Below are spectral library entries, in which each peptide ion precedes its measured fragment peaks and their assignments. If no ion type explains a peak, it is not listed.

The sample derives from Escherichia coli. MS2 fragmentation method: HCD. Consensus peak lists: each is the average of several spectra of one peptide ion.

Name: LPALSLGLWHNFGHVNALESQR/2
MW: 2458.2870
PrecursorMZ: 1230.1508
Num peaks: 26
175.119 423 y1+
282.181 306 b3+
390.212 882 y3+
652.402 220 b7+
703.378 198 y6+
817.417 465 y7+
916.495 324 y8+
932.954 191 y16++
933.461 262 y16++ isotope
989.523 217 y17++
990.011 196 y17++ isotope
1033.029 198 y18++
1053.543 288 y9+
1088.632 265 b10+
1089.589 336 y19++
1110.560 453 y10+
1173.624 242 y21++
1202.655 252 b11+
1221.159 444 precursor-H2O++
1221.650 999 precursor-NH3++
1257.640 630 y11+
1371.682 659 y12+
1508.739 790 y13+
1694.815 468 y14+
1864.938 231 y16+
1865.926 377 y16+ isotope
Probability: 99%

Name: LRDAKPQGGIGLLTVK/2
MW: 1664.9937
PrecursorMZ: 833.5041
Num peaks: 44
129.103 413 y1-H2O+
130.087 195 y1-NH3+
147.113 501 y1+
173.129 116 internal TV-CO
201.124 126 internal TV
226.120 146 internal PQ
228.172 76 y2-H2O+
246.182 388 y2+
253.167 207 b2-NH3+
270.193 195 b2+
347.230 617 y3+
385.220 367 b3+
453.248 75 internal PQGGI
456.258 158 b4+
460.315 288 y4+
518.801 101 b10++
547.314 130 b11++
584.355 999 b5+
603.854 425 b12++
630.422 244 y6+
660.397 408 b13++
701.915 733 b14-H2O++
710.920 571 b14++
751.449 415 b15-H2O++
760.455 576 b15++
809.465 208 b7+
824.508 757 precursor-H2O++
825.003 991 precursor-H2O++ isotope
857.551 131 y9+
866.485 109 b8+
923.514 94 b9+
1008.599 132 a10+
1036.589 256 b10+
1082.663 654 y11+
1093.619 117 b11+
1178.708 130 a12+
1206.700 269 b12+
1281.803 168 y13+
1291.790 191 a13+
1319.785 409 b13+
1396.827 131 y14+
1402.830 114 b14-H2O+
1420.836 145 b14+
1519.905 119 b15+
Probability: 99%

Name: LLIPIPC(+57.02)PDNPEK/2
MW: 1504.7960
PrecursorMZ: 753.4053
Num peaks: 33
129.102 129 y1-H2O+
130.086 63 y1-NH3+
133.043 28 Imm-C(cam)
147.113 108 y1+
199.108 33 internal PE-CO
199.180 999 a2+
212.103 38 internal NP
213.087 54 internal PD
227.103 79 internal PE
227.175 994 b2+
258.144 62 y2-H2O+
276.155 28 y2+
340.259 38 b3+
355.197 34 y3-H2O+
373.208 229 y3+
430.183 26 y7++
437.311 52 b4+
470.169 83 internal PC(+57.02)PD
470.227 44 y4-NH3+
478.710 363 y8++
487.162 43 internal C(+57.02)PDN
487.250 195 y4+
553.224 46 internal PDNPE
640.319 28 y11++
681.318 31 y6-H2O+
682.305 69 y6-NH3+
699.330 568 y6+
859.360 93 y7+
938.403 39 y8-H2O+
939.388 56 y8-NH3+
956.413 772 y8+
1069.496 39 y9+
1166.551 313 y10+
Probability: 99%